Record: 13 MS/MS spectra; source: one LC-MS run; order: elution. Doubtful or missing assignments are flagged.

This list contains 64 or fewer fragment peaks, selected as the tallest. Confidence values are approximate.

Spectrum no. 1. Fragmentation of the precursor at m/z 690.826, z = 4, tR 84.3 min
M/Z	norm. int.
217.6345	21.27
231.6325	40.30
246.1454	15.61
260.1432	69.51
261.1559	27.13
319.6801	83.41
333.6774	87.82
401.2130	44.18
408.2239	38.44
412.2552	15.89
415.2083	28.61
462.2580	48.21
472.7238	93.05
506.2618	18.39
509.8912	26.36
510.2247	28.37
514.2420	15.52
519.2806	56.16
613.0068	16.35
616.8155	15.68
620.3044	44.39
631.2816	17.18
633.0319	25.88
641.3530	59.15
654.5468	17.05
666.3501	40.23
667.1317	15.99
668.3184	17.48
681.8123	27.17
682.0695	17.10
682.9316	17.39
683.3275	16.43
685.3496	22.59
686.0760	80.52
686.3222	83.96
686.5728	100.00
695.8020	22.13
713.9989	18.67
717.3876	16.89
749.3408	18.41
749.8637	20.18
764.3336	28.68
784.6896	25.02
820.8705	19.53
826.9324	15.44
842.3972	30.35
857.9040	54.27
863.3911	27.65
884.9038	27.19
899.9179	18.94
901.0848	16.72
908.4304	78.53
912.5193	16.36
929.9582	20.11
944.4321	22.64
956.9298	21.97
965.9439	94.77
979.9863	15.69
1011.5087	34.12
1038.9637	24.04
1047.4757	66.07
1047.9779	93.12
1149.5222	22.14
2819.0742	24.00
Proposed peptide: RPAHGFYDTSEEHLQKNEPDFNK at M+1
Confidence: very high
Matched intensity: 73%
Peak labels:
  231.6325 b4²⁺
  260.1432 b5²⁺
  261.1559 y2
  333.6774 b6²⁺
  408.2239 y3
  415.2083 b7²⁺
  462.2580 b4
  472.7238 b8²⁺
  509.8912 b13³⁺
  510.2247 b13³⁺+i
  514.2420 b9-H2O²⁺
  519.2806 b5
  616.8155 y10²⁺
  620.3044 y5
  631.2816 b11²⁺
  666.3501 b6
  685.3496 y11²⁺
  686.0760 parent-H2O⁴⁺
  686.3222 parent-NH3⁴⁺
  686.5728 parent-NH3⁴⁺+i
  695.8020 b12²⁺
  713.9989 b18³⁺
  749.3408 y6
  749.8637 y12²⁺
  764.3336 b13²⁺
  784.6896 b20³⁺
  820.8705 b14²⁺
  857.9040 y14²⁺
  863.3911 y7
  884.9038 b15²⁺
  899.9179 y15-NH3²⁺
  908.4304 y15²⁺
  944.4321 b8
  956.9298 y16-H2O²⁺
  965.9439 y16²⁺
  1038.9637 y17-NH3²⁺
  1047.4757 y17²⁺
  1047.9779 y17²⁺+i
  1149.5222 y19²⁺

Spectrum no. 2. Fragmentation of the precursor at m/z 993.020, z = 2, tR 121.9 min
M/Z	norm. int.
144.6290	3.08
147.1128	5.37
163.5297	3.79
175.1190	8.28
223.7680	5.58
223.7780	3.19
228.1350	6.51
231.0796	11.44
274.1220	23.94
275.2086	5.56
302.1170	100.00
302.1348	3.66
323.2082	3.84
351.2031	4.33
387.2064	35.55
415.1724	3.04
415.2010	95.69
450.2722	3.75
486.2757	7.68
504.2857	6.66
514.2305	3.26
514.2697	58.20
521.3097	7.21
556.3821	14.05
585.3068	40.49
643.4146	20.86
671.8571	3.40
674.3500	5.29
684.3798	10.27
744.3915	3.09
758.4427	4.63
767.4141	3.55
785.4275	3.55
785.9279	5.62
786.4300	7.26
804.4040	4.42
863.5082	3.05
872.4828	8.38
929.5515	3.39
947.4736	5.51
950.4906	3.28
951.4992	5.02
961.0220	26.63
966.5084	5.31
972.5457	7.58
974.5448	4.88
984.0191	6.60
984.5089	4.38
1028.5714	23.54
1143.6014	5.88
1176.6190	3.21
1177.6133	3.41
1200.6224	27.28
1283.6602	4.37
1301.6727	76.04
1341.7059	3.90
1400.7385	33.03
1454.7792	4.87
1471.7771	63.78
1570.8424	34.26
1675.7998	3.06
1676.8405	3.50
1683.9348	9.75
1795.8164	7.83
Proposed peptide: (ac)-MGAIVAVTGDGVNDSPALKK
Confidence: high
Matched intensity: 81%
Peak labels:
  147.1128 y1
  231.0796 b2
  274.1220 a3
  275.2086 y2
  302.1170 b3
  387.2064 a4
  415.2010 b4
  486.2757 a5
  514.2697 b5
  556.3821 y5
  585.3068 b6
  643.4146 y6
  684.3798 b7
  758.4427 y7
  767.4141 b8-H2O
  785.4275 b8
  785.9279 y16²⁺
  786.4300 y16²⁺+i
  872.4828 y8
  984.0191 parent-H2O²⁺
  984.5089 parent-NH3²⁺
  1028.5714 y10
  1143.6014 y11
  1200.6224 y12
  1283.6602 y13-H2O
  1301.6727 y13
  1400.7385 y14
  1471.7771 y15
  1570.8424 y16
  1683.9348 y17

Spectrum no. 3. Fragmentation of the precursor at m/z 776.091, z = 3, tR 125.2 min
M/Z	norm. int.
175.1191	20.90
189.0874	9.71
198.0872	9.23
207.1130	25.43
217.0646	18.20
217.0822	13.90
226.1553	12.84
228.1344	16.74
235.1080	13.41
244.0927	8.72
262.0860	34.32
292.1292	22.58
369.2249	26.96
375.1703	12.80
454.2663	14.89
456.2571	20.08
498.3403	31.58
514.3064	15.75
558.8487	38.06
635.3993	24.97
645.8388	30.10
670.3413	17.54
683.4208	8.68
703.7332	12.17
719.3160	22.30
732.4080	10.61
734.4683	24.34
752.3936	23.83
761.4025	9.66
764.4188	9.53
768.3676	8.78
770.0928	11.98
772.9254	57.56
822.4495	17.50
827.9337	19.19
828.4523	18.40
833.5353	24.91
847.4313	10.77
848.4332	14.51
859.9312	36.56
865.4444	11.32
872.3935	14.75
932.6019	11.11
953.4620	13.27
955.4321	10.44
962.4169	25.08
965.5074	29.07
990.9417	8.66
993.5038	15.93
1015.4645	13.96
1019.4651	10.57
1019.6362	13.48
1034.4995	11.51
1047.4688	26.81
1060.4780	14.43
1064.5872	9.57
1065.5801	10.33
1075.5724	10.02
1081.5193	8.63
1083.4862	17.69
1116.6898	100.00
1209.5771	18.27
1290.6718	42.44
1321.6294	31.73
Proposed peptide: DTPKDLPADQQPSVVVHPILR at M+1
Confidence: very high
Matched intensity: 32%
Peak labels:
  175.1191 y1
  189.0874 a2
  217.0822 b2
  454.2663 PKDL internal
  498.3403 y4
  558.8487 y10²⁺
  635.3993 y5
  670.3413 b6
  703.7332 y19³⁺
  734.4683 y6
  833.5353 y7
  932.6019 y8
  953.4620 b9
  1019.6362 y9
  1081.5193 b10
  1116.6898 y10
  1209.5771 b11

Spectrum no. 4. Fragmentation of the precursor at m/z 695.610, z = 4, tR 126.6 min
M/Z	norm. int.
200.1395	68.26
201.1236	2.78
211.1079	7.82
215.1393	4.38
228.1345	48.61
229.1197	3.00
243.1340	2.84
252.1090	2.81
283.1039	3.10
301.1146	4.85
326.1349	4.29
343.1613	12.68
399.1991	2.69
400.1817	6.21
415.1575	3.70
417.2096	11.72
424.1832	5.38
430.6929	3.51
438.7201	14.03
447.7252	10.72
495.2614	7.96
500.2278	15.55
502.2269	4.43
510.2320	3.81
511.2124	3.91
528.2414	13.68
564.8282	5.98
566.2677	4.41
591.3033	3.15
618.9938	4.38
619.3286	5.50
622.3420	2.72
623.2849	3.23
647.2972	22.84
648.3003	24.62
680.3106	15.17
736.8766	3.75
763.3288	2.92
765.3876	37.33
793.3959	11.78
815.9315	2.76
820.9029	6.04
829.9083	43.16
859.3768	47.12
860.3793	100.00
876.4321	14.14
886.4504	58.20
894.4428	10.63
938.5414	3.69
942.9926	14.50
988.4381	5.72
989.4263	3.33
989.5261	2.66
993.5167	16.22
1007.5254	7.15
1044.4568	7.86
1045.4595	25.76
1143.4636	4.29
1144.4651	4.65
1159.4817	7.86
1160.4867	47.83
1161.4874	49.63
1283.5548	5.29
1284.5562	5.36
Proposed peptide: NHGSGLGGITIIEGNDDERENLIAKR at M+1
Confidence: high
Matched intensity: 38%
Peak labels:
  228.1345 GLG internal
  252.1090 b2
  283.1039 EGN-H2O internal
  301.1146 EGN internal
  438.7201 b10-H2O²⁺
  447.7252 b10²⁺
  495.2614 b11-H2O²⁺
  564.8282 y9²⁺
  566.2677 b6
  591.3033 y15³⁺
  622.3420 y10²⁺
  623.2849 b7
  680.3106 b8
  736.8766 y12²⁺
  765.3876 y13²⁺
  793.3959 b9
  820.9029 y14-H2O²⁺
  829.9083 y14²⁺
  876.4321 b10-H2O
  886.4504 y15²⁺
  894.4428 b10
  942.9926 y16²⁺
  993.5167 y17²⁺
  1007.5254 b11

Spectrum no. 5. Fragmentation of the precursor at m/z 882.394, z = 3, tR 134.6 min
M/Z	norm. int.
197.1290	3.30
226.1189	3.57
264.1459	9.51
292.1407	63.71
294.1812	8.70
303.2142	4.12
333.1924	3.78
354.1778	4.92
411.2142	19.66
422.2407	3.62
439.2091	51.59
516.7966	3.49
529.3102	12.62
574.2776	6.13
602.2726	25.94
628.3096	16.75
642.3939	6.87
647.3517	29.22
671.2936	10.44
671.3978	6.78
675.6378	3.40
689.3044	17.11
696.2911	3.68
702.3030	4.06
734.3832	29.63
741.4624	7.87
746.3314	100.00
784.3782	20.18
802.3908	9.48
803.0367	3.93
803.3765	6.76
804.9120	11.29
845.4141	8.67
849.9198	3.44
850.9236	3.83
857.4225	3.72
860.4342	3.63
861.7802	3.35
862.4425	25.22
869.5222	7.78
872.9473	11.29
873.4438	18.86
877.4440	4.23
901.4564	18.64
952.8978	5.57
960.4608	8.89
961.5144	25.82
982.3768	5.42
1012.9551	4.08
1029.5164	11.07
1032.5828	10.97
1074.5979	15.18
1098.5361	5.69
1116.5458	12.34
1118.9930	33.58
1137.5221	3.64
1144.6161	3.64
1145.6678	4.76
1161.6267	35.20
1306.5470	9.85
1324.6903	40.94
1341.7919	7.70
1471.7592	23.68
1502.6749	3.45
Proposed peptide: QSYVNHDYYHTVLWM(ox)NEAMAR at M+1
Confidence: very low
Alternatives: QSYVNHDYYHTVLWMNEAM(ox)AR at M+1 - very low; QSYVN(deam)HDYYHTVLWM(ox)NEAMAR - very low
Peak labels (top candidate):
  696.2911 b11-NH3²⁺
  1137.5221 y9

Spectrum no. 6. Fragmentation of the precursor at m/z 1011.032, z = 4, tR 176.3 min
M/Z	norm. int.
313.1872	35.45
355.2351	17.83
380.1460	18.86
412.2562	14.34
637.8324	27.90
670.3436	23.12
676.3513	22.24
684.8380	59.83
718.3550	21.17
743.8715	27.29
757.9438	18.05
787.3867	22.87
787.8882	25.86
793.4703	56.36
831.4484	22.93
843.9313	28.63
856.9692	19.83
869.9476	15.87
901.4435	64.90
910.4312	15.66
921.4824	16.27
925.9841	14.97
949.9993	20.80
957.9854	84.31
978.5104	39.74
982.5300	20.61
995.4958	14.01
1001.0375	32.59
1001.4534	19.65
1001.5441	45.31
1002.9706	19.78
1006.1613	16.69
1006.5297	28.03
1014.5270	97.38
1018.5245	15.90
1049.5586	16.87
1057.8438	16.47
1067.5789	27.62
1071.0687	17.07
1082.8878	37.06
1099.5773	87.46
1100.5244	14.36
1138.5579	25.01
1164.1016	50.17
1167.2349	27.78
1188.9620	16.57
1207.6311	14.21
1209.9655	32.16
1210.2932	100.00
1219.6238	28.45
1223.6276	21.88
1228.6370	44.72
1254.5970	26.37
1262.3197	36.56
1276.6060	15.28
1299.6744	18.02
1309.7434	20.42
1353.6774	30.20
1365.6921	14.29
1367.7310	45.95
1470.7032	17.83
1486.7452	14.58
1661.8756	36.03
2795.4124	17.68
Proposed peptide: GVVVGPQRPPPPQFQQEGILIDISPDM(ox)RPIAEAGTGGAK at M+2
Confidence: high
Matched intensity: 52%
Peak labels:
  355.2351 b4
  412.2562 b5
  637.8324 y13²⁺
  743.8715 y15²⁺
  787.3867 y16²⁺
  787.8882 y16²⁺+i
  793.4703 b8
  843.9313 y17²⁺
  856.9692 b16²⁺
  901.4435 y18²⁺
  921.4824 b17²⁺
  925.9841 y19-CH4SO²⁺
  949.9993 b18²⁺
  957.9854 y19²⁺
  982.5300 y20-CH4SO²⁺
  1014.5270 y20²⁺
  1067.5789 y22-CH4SO²⁺
  1071.0687 y21²⁺
  1082.8878 y31³⁺
  1099.5773 y22²⁺
  1164.1016 y23²⁺
  1209.9655 y34³⁺
  1210.2932 y34³⁺+i
  1219.6238 y24-NH3²⁺
  1309.7434 b13
  1365.6921 y26²⁺
  1486.7452 y15

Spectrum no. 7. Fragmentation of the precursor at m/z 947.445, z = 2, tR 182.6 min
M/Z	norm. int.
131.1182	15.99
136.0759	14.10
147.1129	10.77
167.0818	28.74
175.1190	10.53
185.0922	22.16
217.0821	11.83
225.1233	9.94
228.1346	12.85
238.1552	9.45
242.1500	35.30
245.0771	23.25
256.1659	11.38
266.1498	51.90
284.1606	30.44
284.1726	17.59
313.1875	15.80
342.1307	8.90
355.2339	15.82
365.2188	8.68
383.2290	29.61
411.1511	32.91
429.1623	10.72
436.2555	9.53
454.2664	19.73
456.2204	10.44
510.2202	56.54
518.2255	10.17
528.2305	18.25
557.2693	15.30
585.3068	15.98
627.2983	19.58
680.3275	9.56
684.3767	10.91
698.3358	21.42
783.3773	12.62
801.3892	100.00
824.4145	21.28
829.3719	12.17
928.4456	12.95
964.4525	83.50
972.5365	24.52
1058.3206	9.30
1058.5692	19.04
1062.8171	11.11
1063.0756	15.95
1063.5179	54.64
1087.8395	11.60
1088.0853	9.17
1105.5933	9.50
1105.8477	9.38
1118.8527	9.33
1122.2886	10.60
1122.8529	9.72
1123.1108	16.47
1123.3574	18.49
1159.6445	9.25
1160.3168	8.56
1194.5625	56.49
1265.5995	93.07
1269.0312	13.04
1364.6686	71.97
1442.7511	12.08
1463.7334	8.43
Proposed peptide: DEPSVVAMVYPFTGDHK at M+2
Confidence: high
Matched intensity: 72%
Peak labels:
  136.0759 imm(Y)
  147.1129 y1
  167.0818 PS-H2O internal
  185.0922 PS internal
  217.0821 a2
  245.0771 b2
  266.1498 PSV-H2O internal
  284.1606 PSV internal
  284.1726 y2
  342.1307 b3
  383.2290 PSVV internal
  411.1511 b4-H2O
  429.1623 b4
  454.2664 PSVVA internal
  456.2204 y4
  510.2202 b5-H2O
  518.2255 PFTGD internal
  528.2305 b5
  557.2693 y5
  585.3068 PSVVAM internal
  627.2983 b6
  680.3275 b7-H2O
  698.3358 b7
  783.3773 y7-H2O
  801.3892 y7
  824.4145 y15²⁺
  829.3719 b8
  928.4456 b9
  964.4525 y8
  1063.5179 y9
  1194.5625 y10
  1265.5995 y11
  1364.6686 y12
  1463.7334 y13

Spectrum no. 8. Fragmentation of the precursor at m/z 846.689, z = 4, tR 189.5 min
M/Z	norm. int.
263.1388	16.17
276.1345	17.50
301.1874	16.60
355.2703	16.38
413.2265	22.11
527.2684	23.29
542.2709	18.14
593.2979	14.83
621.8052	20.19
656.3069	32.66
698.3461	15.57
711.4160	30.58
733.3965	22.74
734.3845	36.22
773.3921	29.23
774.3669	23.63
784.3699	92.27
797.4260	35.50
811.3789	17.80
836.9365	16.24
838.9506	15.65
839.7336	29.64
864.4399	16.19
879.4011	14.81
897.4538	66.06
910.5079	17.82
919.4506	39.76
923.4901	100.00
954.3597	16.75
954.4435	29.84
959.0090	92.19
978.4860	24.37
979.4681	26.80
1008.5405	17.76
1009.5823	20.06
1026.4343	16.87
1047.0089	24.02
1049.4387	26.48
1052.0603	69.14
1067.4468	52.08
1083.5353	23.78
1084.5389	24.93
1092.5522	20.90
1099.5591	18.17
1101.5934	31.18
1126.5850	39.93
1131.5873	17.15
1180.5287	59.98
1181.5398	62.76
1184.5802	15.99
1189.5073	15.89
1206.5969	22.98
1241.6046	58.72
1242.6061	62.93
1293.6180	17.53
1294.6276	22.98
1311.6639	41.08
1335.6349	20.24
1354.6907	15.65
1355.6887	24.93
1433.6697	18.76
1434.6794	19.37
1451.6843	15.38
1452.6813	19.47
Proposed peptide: LLNQADAC(nem)VQVSVAPTGEHVITTLGEVHVEK at M+1
Confidence: high
Matched intensity: 22%
Peak labels:
  797.4260 y7
  910.5079 y8
  923.4901 y17²⁺
  954.4435 b8
  959.0090 y18²⁺
  1008.5405 y19²⁺
  1052.0603 y20²⁺
  1101.5934 y21²⁺
  1355.6887 y25-H2O²⁺

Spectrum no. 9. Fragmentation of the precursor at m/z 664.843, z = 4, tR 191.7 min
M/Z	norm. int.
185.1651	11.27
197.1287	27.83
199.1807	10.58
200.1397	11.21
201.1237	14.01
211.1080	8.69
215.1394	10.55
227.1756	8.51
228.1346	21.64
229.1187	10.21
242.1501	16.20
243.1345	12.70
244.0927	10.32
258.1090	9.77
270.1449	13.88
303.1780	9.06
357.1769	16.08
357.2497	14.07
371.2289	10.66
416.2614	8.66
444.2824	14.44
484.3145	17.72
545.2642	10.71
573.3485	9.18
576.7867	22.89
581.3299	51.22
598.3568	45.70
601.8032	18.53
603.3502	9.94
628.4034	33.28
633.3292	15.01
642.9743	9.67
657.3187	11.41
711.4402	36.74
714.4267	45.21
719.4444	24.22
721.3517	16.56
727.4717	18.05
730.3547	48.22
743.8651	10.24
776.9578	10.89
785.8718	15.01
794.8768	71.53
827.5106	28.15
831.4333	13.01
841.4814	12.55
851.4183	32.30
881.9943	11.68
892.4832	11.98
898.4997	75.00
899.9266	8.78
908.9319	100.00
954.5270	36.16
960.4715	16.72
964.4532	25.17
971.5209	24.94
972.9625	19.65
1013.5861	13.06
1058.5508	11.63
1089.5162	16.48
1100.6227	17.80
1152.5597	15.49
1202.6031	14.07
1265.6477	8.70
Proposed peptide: KLELNIQDLEEQLEEEEAARQK at M+1
Confidence: very high
Matched intensity: 58%
Peak labels:
  200.1397 LN-CO internal
  201.1237 DL-CO internal
  215.1394 LE-CO internal
  228.1346 LN internal
  229.1187 DL internal
  242.1501 IQ internal
  243.1345 LE internal
  244.0927 QD internal
  258.1090 EQ internal
  357.1769 ELN internal
  371.2289 b3
  484.3145 b4
  545.2642 y9²⁺
  573.3485 y5
  581.3299 b5-NH3
  598.3568 b5
  601.8032 y10²⁺
  657.3187 y11-NH3²⁺
  711.4402 b6
  721.3517 y12-H2O²⁺
  730.3547 y12²⁺
  785.8718 y13-H2O²⁺
  794.8768 y13²⁺
  831.4333 y7
  851.4183 y14²⁺
  899.9266 y15-H2O²⁺
  908.9319 y15²⁺
  954.5270 b8
  960.4715 y8
  964.4532 y16-NH3²⁺
  972.9625 y16²⁺
  1089.5162 y9
  1202.6031 y10

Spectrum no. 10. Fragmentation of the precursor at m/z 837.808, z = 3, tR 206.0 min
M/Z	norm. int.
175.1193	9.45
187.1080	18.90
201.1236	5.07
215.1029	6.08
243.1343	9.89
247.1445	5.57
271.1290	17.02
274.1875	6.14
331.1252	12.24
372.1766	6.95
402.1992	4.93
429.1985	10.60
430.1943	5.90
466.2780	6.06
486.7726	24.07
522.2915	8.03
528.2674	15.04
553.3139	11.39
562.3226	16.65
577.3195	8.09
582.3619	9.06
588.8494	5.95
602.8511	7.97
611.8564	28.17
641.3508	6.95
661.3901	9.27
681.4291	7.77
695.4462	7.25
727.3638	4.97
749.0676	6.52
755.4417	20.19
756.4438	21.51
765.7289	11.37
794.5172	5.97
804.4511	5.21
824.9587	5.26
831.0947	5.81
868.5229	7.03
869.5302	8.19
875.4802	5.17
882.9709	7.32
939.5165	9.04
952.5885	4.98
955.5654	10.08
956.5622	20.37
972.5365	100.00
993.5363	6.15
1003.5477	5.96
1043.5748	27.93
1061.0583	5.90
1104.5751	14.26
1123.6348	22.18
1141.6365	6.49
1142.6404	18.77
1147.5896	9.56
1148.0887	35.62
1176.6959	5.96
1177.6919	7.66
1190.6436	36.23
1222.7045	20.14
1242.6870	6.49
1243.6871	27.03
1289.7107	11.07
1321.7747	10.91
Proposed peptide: (ac)-VETGVLKPGTVVVFAPANITTEVK
Confidence: moderate
Peak labels:
  201.1236 TV internal
  243.1343 a2
  247.1445 VF internal
  271.1290 b2
  372.1766 b3
  429.1985 b4
  486.7726 y9²⁺
  522.2915 y10²⁺
  528.2674 b5
  553.3139 b11-H2O²⁺
  562.3226 b11²⁺
  577.3195 y5
  602.8511 b12-H2O²⁺
  611.8564 b12²⁺
  641.3508 b6
  661.3901 b13²⁺
  804.4511 y7
  875.4802 y8
  972.5365 y9
  1043.5748 y10
  1123.6348 b11
  1190.6436 y11
  1222.7045 b12
  1289.7107 y12
  1321.7747 b13

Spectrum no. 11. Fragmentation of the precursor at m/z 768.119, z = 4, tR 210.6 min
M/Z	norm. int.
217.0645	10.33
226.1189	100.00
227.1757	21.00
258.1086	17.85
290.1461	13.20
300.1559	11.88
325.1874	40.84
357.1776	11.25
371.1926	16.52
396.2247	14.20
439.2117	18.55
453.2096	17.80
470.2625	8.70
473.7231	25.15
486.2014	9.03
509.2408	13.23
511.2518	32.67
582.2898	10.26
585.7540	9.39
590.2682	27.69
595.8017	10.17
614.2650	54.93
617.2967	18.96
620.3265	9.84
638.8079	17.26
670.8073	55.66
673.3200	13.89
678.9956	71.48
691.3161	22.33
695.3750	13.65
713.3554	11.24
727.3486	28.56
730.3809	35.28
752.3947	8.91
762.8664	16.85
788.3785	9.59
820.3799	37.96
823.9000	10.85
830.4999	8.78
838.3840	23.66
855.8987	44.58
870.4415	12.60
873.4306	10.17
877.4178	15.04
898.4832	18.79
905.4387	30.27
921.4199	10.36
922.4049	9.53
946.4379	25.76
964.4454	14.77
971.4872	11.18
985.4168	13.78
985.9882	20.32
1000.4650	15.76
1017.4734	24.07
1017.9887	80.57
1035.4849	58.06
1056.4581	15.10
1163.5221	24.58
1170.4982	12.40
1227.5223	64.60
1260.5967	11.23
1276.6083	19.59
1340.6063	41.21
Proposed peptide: LLEMNLM(diox)SAPQVADAILGNAM(ox)FTHYDR
Confidence: low
Alternatives: LLEM(diox)NLMSAPQVADAILGNAM(ox)FTHYDR - very low
Positional isomers that this scan does not fully resolve.
Peak labels (top candidate):
  226.1189 PQ internal
  227.1757 b2
  258.1086 ADA internal
  290.1461 y2
  300.1559 DAI internal
  325.1874 PQV internal
  357.1776 VADA internal
  371.1926 ADAI internal
  396.2247 APQV internal
  453.2096 y3
  511.2518 PQVAD internal
  582.2898 PQVADA internal
  585.7540 y9²⁺
  590.2682 y4
  614.2650 y10²⁺
  638.8079 y11-CH4SO²⁺
  670.8073 y11²⁺
  678.9956 y18³⁺
  691.3161 y5
  727.3486 y12²⁺
  762.8664 y13²⁺
  788.3785 y14-CH4SO²⁺
  820.3799 y14²⁺
  823.9000 y15-CH4SO²⁺
  838.3840 y6
  855.8987 y15²⁺
  873.4306 y16-CH4SO²⁺
  877.4178 b7
  905.4387 y16²⁺
  921.4199 y7-CH4SO
  946.4379 b8-H2O
  964.4454 b8
  985.4168 y7
  985.9882 y18-CH4SO²⁺
  1017.4734 b9-H2O
  1017.9887 y18²⁺
  1035.4849 b9
  1056.4581 y8
  1163.5221 y10-CH4SO
  1170.4982 y9
  1227.5223 y10
  1260.5967 b11
  1276.6083 y11-CH4SO
  1340.6063 y11

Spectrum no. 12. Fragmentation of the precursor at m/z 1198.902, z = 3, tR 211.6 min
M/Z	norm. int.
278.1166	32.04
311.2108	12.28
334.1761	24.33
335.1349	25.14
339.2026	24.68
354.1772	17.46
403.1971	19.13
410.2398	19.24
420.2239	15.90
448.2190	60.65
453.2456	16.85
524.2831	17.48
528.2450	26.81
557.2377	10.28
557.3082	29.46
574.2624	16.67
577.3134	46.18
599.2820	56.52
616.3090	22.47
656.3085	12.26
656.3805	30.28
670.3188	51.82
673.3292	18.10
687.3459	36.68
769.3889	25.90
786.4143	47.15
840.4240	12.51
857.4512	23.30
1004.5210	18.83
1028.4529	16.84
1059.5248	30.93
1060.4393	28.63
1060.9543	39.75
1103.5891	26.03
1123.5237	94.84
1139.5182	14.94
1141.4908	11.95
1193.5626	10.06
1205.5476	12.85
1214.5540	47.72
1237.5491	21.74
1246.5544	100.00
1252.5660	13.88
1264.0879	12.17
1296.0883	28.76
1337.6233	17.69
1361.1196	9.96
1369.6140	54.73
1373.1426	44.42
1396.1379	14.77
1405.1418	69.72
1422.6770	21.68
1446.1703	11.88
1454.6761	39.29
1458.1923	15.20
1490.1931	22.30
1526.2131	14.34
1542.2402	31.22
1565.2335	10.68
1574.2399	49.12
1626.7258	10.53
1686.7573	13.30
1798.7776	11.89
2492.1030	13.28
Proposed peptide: IGYNPAAVAFVPISGW(diox)HGDNMLEPSTNM(ox)PWFK
Confidence: very low
Alternatives: IGYNPAAVAFVPISGWHGDNM(diox)LEPSTNM(ox)PWFK - very low
Positional isomers that this scan does not fully resolve.
Peak labels (top candidate):
  334.1761 b3
  335.1349 GYN internal
  339.2026 PAAV internal
  354.1772 NPAA internal
  410.2398 PAAVA internal
  420.2239 a4
  448.2190 b4
  528.2450 b5-NH3
  557.3082 PAAVAF internal
  577.3134 y4
  599.2820 b6-NH3
  616.3090 b6
  670.3188 b7-NH3
  687.3459 b7
  769.3889 b8-NH3
  786.4143 b8
  840.4240 b9-NH3
  857.4512 b9
  1004.5210 b10
  1059.5248 y9-CH4SO
  1060.9543 y17-NH3²⁺
  1103.5891 b11
  1123.5237 y9
  1141.4908 y19²⁺
  1214.5540 y21-CH4SO²⁺
  1237.5491 y21-H2O²⁺
  1246.5544 y21²⁺
  1252.5660 y10
  1264.0879 y22-CH4SO²⁺
  1296.0883 y22²⁺
  1337.6233 y23-CH4SO²⁺
  1361.1196 y23-NH3²⁺
  1369.6140 y23²⁺
  1373.1426 y24-CH4SO²⁺
  1396.1379 y24-H2O²⁺
  1405.1418 y24²⁺
  1422.6770 y25-CH4SO²⁺
  1446.1703 y25-NH3²⁺
  1454.6761 y25²⁺
  1458.1923 y26-CH4SO²⁺
  1490.1931 y26²⁺
  1542.2402 y28-CH4SO²⁺
  1565.2335 y28-H2O²⁺
  1574.2399 y28²⁺
  2492.1030 y21

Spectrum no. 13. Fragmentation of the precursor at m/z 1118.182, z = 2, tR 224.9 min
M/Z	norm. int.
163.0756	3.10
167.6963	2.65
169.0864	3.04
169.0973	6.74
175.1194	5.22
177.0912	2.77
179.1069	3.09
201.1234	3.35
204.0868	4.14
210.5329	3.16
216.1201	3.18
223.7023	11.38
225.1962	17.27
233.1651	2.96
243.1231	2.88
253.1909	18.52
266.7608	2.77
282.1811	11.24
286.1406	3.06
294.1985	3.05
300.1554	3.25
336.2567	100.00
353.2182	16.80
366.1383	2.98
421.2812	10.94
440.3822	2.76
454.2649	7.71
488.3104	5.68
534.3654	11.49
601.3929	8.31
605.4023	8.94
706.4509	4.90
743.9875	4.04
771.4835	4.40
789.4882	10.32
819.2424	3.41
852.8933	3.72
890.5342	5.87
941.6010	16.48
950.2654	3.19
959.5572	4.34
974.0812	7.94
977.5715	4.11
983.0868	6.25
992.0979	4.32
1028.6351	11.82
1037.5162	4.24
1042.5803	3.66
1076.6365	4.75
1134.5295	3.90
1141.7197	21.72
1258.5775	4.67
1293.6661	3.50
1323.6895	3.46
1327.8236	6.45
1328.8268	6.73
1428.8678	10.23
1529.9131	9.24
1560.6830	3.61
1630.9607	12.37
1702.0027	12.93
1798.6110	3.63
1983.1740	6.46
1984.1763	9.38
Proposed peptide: (+26)-IIPAIATTTSVLSGLAVLEVIK
Confidence: high
Matched intensity: 56%
Peak labels:
  169.0973 PA internal
  201.1234 LS internal
  225.1962 a2
  253.1909 b2
  282.1811 IPA internal
  353.2182 PAIA internal
  421.2812 b4
  454.2649 PAIAT internal
  488.3104 y4
  534.3654 b5
  601.3929 y5
  605.4023 b6
  706.4509 b7
  789.4882 b8-H2O
  890.5342 b9-H2O
  941.6010 y9
  977.5715 b10-H2O
  983.0868 y20-H2O²⁺
  992.0979 y20²⁺
  1028.6351 y10
  1076.6365 b11-H2O
  1141.7197 y11
  1327.8236 y13
  1328.8268 y13+i
  1428.8678 y14
  1529.9131 y15
  1630.9607 y16
  1702.0027 y17
  1983.1740 y20
  1984.1763 y20+i

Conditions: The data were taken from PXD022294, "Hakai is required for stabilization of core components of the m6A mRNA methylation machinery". Species of origin: Drosophila melanogaster. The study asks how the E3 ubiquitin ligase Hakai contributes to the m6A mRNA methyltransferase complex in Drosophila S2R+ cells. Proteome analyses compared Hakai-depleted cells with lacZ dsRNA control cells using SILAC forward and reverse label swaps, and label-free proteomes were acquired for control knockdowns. Sample conditions: strain: S2R+; material: cells; genotype: control knockdown (lacZ dsRNA). The protein sample was treated with trypsin for digestion. Instrument used: Q Exactive Plus. Fragmentation used: HCD.